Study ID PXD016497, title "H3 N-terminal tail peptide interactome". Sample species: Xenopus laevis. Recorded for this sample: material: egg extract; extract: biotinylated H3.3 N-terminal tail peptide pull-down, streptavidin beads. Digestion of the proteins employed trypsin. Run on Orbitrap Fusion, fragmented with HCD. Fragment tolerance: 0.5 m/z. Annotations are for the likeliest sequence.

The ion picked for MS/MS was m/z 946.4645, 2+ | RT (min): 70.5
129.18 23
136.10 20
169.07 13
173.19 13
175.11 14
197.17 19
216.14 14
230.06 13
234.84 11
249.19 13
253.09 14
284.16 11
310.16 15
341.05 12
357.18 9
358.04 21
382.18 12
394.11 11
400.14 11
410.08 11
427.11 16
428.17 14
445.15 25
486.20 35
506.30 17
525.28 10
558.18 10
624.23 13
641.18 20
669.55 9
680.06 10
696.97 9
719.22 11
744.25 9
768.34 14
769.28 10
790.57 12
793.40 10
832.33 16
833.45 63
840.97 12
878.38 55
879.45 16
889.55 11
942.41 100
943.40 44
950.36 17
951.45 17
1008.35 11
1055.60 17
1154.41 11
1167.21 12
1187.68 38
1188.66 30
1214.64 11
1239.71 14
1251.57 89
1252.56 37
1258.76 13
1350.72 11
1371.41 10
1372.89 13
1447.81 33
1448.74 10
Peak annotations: 175.11 y1, 486.20 y4, 942.41 y8, 1055.60 y9, 1154.41 y10, 1251.57 y11, 1350.72 y12, 1447.81 y13, 230.06 b2, 358.04 b3, 445.15 b4, 641.18 b6, 950.36 b9, 341.05 b3-NH3, 427.11 b4-H2O, 624.23 b6-NH3, 943.40 y8 isotope, 1252.56 y11 isotope, 1448.74 y13 isotope
Possible peptides:
#1 DNQSPVPVIPPM[Oxidation]DPVDR | secure
Modified residues: oxidation on M12 | Matched intensity: 43% | Bonds covered: 10 of 16 | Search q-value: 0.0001 | Protein: acetyl-CoA carboxylase (LOC108715603, A0A1L8HZX3) | Protein positions: 1984-2000 | Residues the ladder does not order: D1-N2, P10-D13, P14-D16